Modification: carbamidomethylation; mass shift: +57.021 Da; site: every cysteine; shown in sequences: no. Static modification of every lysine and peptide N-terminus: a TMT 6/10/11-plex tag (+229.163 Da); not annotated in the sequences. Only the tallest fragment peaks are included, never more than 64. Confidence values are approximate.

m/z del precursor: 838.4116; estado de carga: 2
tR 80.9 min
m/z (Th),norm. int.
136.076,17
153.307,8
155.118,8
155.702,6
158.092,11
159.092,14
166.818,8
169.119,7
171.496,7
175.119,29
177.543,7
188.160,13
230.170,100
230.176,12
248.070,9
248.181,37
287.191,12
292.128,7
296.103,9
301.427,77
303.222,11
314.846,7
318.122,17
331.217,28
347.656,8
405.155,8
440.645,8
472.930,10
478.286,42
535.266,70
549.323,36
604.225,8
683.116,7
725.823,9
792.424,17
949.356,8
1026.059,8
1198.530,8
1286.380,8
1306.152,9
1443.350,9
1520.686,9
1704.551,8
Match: TFAWGYADLSCR (99%)
Elemental formula: C73[13C]4H111N18[15N]O21S
Calculated monoisotopic mass: 1674.8027 Da
Precursor error: +3.5 ppm
From protein: WD repeat and FYVE domain-containing protein 3 (Wdfy3, Q6VNB8)
Location: 3031-3042
Order not shown by the fragments: W4-G5, Y6-D8, L9-C11
Fragment matches: immonium Y 136.076 | y1-NH3 158.092 | immonium W 159.092 | y1 175.119 | intact tag 230.170 | int. SC 248.070 | int. GYA 292.128 | a1 303.222 | y2-NH3 318.122 | b1 331.217 | y3-NH3 405.155 | b2 478.286 | y4 535.266 | b3 549.323 | b5 792.424 | y10 1198.530

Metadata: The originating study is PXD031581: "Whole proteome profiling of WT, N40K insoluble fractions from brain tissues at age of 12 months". Derived from Mus musculus. Recorded for this sample: run type: fraction series; material: hippocampus; time: 12 months of age; extract: RIPA-insoluble fraction (8 M urea, 2% SDS); tmt mix: wild type and N40K transgenic; fraction: 25. Proteolysis: trypsin. Precursors were fragmented using HCD; instrument: Q Exactive HF.